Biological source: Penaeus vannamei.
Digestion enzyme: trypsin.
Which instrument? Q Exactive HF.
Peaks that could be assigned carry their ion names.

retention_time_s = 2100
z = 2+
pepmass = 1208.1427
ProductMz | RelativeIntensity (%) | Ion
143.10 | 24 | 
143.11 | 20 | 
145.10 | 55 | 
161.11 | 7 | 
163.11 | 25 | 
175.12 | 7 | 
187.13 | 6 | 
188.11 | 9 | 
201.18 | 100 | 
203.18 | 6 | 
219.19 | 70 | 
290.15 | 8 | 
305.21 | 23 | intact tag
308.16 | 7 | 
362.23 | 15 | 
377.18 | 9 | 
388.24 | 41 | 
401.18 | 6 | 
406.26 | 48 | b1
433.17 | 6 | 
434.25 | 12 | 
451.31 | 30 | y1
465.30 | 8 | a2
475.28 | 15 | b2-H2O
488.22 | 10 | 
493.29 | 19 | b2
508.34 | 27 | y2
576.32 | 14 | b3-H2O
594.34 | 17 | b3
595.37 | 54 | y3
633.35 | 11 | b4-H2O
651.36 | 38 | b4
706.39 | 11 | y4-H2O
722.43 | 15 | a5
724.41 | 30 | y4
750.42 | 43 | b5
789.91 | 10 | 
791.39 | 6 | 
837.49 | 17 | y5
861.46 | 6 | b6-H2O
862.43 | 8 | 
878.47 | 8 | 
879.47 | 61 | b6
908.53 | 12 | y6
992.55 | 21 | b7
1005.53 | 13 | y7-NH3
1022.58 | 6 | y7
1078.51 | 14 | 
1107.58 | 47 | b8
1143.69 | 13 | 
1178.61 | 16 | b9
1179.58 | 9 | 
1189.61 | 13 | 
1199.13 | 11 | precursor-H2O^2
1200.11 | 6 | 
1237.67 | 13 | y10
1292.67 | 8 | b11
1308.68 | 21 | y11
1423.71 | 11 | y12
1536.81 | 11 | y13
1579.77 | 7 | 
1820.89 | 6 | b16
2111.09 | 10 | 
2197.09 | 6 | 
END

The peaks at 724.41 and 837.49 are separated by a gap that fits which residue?
Subtraction gives 113.08, which matches the residue mass of leucine or isoleucine (L/I) (113.08).

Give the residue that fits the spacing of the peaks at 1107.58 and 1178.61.
The residue matching the gap of 71.03 is alanine (A), residue mass 71.04.

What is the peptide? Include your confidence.
[+304.2054]-TSTGVEIN[+0.9840]AGGTNALESGK[+304.2054] (99%)

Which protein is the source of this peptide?
Voltage-dependent anion-selective channel (C7M84_004204, A0A423TL51), residues 34 to 52 (other genes whose proteins hold it: 1).

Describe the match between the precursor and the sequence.
Theoretical m/z 1208.1448; mass error -1.7 ppm.

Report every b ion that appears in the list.
b1, b2, b3, b4, b5, b6, b7, b8, b9, b11 and b16.

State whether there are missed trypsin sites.
Zero.